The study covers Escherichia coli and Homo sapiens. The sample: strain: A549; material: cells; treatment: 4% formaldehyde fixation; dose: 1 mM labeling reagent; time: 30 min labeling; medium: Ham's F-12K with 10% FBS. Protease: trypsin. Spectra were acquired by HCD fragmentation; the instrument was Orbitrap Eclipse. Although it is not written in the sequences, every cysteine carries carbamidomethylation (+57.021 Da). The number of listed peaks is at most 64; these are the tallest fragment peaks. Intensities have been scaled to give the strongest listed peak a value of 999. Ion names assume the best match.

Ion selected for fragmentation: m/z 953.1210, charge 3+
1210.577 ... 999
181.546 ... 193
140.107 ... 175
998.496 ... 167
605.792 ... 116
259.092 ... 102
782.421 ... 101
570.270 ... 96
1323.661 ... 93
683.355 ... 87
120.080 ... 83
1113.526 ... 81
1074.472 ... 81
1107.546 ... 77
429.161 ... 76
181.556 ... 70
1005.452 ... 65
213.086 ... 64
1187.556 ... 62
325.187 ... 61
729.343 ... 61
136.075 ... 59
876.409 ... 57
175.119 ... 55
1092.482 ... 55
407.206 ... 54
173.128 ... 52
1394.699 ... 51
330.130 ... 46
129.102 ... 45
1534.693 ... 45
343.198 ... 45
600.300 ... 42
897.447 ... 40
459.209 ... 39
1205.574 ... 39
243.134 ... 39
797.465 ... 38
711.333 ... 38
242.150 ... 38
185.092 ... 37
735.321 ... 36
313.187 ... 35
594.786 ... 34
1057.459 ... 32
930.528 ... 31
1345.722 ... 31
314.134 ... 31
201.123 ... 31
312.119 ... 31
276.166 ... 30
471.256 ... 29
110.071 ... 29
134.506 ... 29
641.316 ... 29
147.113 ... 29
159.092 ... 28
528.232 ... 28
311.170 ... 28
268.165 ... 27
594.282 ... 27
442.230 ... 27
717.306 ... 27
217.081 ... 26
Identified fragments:
y1: 175.119
y2: 276.166
y3: 407.206
y4: 570.270
y5: 683.355
y6: 782.421
y7: 897.447
y8: 998.496
y9: 1113.526
y10: 1210.577
y10++: 605.792
y11: 1323.661
y12: 1394.699
b3: 343.198
b4: 471.256
b5: 600.300
b6: 729.343
b7: 876.409
b8: 1005.452
b9: 1092.482
b10: 1205.574
b13: 1534.693
b3-H2O: 325.187
b6-H2O: 711.333
b9-H2O: 1074.472
b10-H2O: 1187.556
b10-H2O++: 594.282
internal SI-CO: 173.128
internal PD-CO: 185.092
internal SI: 201.123
internal PD: 213.086
internal ES: 217.081
internal IE: 243.134
internal EE: 259.092
internal EEA-H2O: 312.119
internal K[Propionyl]Q: 313.187
internal PDT: 314.134
internal EEA: 330.130
internal PDTD: 429.161
internal K[Propionyl]QE: 442.230
internal ESIE: 459.209
internal PDTDV: 528.232
internal PDTDVL: 641.316
Imm-F: 120.080
Imm-Y: 136.075
b10-H2O++ M+1: 594.786
First choice: GTK[Propionyl]QEEFESIEEALPDTDVLYMTR
Confidence: probable, 90%
Modifications: propionylation on K3
Formula: C124H193N29O46S
Bonds covered: 20 of 23
Source protein: Multifunctional protein CAD (CAD, P27708)
Residues: 2123-2146
Measured neutral mass: 2856.341 Da
Order not shown by the fragments: G1-K3